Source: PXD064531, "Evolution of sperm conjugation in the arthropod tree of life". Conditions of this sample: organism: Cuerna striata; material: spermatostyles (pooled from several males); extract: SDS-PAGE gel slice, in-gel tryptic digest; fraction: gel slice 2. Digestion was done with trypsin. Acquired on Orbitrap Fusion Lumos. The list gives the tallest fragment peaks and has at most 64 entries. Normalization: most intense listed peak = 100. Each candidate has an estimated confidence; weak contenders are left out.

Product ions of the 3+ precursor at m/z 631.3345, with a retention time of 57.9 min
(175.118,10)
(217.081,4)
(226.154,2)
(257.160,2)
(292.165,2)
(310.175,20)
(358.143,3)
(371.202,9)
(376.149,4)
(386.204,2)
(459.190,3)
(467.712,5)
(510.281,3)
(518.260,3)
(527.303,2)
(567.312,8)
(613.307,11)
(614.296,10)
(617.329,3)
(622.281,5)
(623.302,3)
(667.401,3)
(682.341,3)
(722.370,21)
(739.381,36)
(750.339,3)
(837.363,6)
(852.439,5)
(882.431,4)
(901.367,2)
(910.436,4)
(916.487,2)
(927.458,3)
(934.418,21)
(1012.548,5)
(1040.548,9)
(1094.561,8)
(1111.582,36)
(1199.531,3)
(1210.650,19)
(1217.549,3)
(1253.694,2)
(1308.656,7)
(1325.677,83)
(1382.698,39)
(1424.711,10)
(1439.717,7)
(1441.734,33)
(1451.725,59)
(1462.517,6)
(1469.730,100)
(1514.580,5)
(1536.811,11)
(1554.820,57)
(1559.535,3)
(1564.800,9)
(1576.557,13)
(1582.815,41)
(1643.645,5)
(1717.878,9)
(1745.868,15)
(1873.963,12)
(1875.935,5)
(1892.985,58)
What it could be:
  RVDRPDSTIAVDGSLYK | high
Calculated mass: 1890.9799 Da
Error: +0.9 ppm
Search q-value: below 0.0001
Source protein: Phosphotransferase (g.34410, A0A1B6GD76)
Observed mass: 1890.982 Da
Order not fixed by the main ion series: R1-D3, P5-D6, S7-T8
Interpreted peaks: 292.17 (y2-H2O); 310.18 (y2); 371.20 (b3); 510.28 (b4-NH3); 527.30 (b4); 567.31 (y5); 682.34 (y6); 739.38 (b6); 852.44 (y8); 910.44 (b8-NH3); 927.46 (b8); 1012.55 (a9); 1040.55 (b9); 1094.56 (b10-NH3); 1111.58 (b10); 1210.65 (b11); 1308.66 (b12-NH3); 1325.68 (b12); 1382.70 (b13); 1441.73 (a14); 1451.73 (b14-H2O); 1469.73 (b14); 1554.82 (a15); 1564.80 (b15-H2O); 1582.82 (b15); 1717.88 (y16-H2O); 1745.87 (b16)